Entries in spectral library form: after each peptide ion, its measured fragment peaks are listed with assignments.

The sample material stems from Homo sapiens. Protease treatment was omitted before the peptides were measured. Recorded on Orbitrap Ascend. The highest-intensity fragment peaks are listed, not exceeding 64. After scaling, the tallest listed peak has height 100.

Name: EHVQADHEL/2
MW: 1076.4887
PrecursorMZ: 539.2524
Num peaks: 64
110.072 4 imm(H)
129.103 5
135.036 2
136.076 13
141.102 5
167.233 2
175.119 3
185.092 2
189.087 2
195.088 2
200.104 6
201.087 7
201.124 2
221.103 2
233.128 3
239.114 5 a2
243.134 2 y2-H2O
249.099 8 b2-H2O
254.164 2
267.109 7 b2
282.053 3
284.049 2
318.184 2
342.663 2
348.167 2 b3-H2O
366.177 2 b3
372.995 2
416.232 3
418.034 5
421.714 2
424.245 2
428.227 2
436.270 3
438.743 3
442.157 2
464.700 4 b8-H2O²⁺
474.730 3 y8²⁺
477.233 2
481.764 5
494.751 3
499.298 2
502.759 2
503.265 9
530.243 3 precursor-H2O²⁺
530.284 2
541.306 3
543.318 2
561.094 3
565.091 5
680.304 3 b6
717.240 3
745.407 3
760.382 2
788.414 4
811.392 11 y7
814.167 2
817.360 4 b7
819.418 2
859.451 11
908.473 11
946.402 6 b8
978.574 17
1058.556 7
1077.553 100
Probability correct: 99%

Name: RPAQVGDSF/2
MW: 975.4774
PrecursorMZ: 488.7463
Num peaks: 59
116.071 2
120.081 7 imm(F)
132.102 2
133.086 1
136.076 1
143.082 2
161.092 1
166.087 5 y1
171.077 2
173.129 6
175.119 1
183.113 2
189.087 2
195.088 1
199.072 1
201.124 4
217.082 1
235.108 1 y2-H2O
242.114 1
243.134 2
253.119 5 y2
254.161 1 b2
260.197 1
311.146 1
325.199 1 b3
418.266 2
431.188 1
435.223 2
453.259 3 b4
470.261 2
476.284 2
479.743 1 precursor-H2O²⁺
518.284 1
524.330 3 a5
531.350 2
552.326 5 b5
589.369 2
603.336 2
609.347 4 b6
645.260 1
659.422 2
688.316 1
690.415 6
698.291 1
716.304 4
717.381 4
724.374 16 b7
747.428 3
759.426 4
761.450 6
776.455 7
783.414 1 a8
788.416 9
790.462 1
793.395 2 b8-H2O
811.407 10 b8
845.343 5
932.541 6
976.570 100
Probability correct: 99%

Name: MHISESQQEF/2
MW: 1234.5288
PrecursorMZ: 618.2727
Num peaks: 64
110.071 7 imm(H)
120.081 59 imm(F)
129.066 8
129.102 7
136.076 5
166.086 64 y1
183.113 7 internal-IS-H2O
198.088 5 internal-SQ-H2O
201.124 20 internal-IS
216.098 9 internal-SQ
230.114 5 internal-QE-CO
240.098 19 internal-QE-H2O
241.082 18
251.151 6 internal-HI
252.080 6
258.109 25 internal-QE
269.107 59 b2
277.118 82 y2-H2O
327.131 8
352.114 8
369.140 5
382.191 60 b3
388.150 5
389.171 6
405.176 15 y3-H2O
415.695 11
423.188 5 y3
457.229 5
461.218 24
469.224 9 b4
471.210 10 b8²⁺
504.275 9
580.256 26 b5-H2O
598.266 42 b5
600.321 5
667.288 27 b6-H2O
684.313 20
685.299 40 b6
689.274 5
700.273 5
702.326 16
737.428 8
743.395 4
793.443 6
794.478 5
795.347 73 b7-H2O
813.358 100 b7
830.381 13
906.379 18
908.474 9
913.417 6 a8
923.399 16 b8-H2O
924.390 17 b8-NH3
941.416 93 b8
953.471 12
1007.541 11
1024.501 7
1032.543 9
1036.408 5
1053.429 15 b9-NH3
1070.454 82 b9
1070.567 13
1121.555 14
1217.639 75
Probability correct: 99%